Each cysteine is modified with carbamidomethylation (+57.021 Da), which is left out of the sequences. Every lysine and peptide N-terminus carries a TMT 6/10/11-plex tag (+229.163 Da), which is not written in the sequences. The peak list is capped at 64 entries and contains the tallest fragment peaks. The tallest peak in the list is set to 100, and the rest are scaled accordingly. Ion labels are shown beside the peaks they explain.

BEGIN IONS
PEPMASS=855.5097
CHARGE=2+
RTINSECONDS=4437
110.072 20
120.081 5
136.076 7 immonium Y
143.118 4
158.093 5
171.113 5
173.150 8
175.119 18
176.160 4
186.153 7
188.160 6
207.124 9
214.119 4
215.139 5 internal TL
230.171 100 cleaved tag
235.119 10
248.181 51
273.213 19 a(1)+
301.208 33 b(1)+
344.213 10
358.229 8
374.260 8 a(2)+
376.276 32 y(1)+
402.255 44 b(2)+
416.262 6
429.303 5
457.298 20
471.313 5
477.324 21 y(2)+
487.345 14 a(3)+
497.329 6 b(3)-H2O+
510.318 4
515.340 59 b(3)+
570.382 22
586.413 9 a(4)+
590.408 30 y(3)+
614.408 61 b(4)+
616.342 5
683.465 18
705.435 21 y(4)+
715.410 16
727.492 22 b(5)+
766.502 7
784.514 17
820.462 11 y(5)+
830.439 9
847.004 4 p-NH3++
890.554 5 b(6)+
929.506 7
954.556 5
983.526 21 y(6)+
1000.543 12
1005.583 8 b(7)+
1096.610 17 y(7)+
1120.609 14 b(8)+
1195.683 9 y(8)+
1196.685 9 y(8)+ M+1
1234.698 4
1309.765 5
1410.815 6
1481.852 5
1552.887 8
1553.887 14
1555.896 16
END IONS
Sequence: ATLVIYDDLTK [99%]
Mods: only the fixed ones
Formula: C73[13C]8H134N14[15N]2O23
Calculated monoisotopic mass: 1709.0017 Da
Error: +1.8 ppm
Explained intensity: 60%
Cleavages seen: 10 of 10
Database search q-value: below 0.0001
Observed mass: 1709.005 Da
Residues whose order the peaks leave open: none

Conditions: The biological material was derived from Synechococcus elongatus PCC 7942 = FACHB-805. The study installs and optimizes an orthogonal degron system for inducible, controlled protein degradation in the cyanobacterium Synechococcus elongatus PCC 7942. Proteome-wide effects were assessed by TMT-labelled quantitative proteomics comparing uninduced cultures with cultures induced for 2 h and 4 h, three replicates each, all multiplexed in one run. Enzymatic digestion was performed using trypsin.